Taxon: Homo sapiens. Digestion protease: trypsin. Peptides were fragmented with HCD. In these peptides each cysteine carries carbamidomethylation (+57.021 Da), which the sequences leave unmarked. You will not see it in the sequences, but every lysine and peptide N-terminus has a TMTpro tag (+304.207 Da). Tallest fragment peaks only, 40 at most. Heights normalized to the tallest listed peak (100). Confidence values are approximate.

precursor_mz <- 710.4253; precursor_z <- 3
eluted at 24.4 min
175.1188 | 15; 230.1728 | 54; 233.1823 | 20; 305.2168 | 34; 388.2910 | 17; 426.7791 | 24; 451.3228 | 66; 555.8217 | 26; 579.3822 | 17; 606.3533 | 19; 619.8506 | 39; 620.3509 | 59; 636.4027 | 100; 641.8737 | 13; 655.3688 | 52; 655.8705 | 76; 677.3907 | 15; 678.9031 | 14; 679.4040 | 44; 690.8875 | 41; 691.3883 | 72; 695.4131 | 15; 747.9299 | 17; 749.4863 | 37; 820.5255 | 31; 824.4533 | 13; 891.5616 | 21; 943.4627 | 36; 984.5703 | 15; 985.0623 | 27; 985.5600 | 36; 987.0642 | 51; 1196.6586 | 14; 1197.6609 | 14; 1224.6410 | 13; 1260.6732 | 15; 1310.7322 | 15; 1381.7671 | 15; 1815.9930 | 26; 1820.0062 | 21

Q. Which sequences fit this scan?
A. KDEEQAALGQK (90%)

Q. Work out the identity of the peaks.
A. y1 +K (451.3228), y2 +Q (579.3822), y3 +G (636.4027), y4 +L (749.4863), y5 +A (820.5255), y6 +A (891.5616), b2^2 +KD (426.7791), b4^2 +EE (555.8217), b5^2 +Q (619.8506), b6^2 +A (655.3688), b7^2 +A (690.8875), y9-17 (1260.6732), tag ion (305.2168), b5^2 M+1 (620.3509), b6^2 M+1 (655.8705)

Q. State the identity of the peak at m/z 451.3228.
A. What appears at m/z 451.3228 is y1, namely the last residue (K), charge 1+.

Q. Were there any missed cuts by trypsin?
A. Cleavage was missed after K1, for a total of 1.

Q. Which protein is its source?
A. Lysine-rich nucleolar protein 1 (KNOP1, Q1ED39), residues 189 to 199.

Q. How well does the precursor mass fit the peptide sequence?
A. Taking 710.4176 as the calculated m/z, the error equals +10.8 ppm.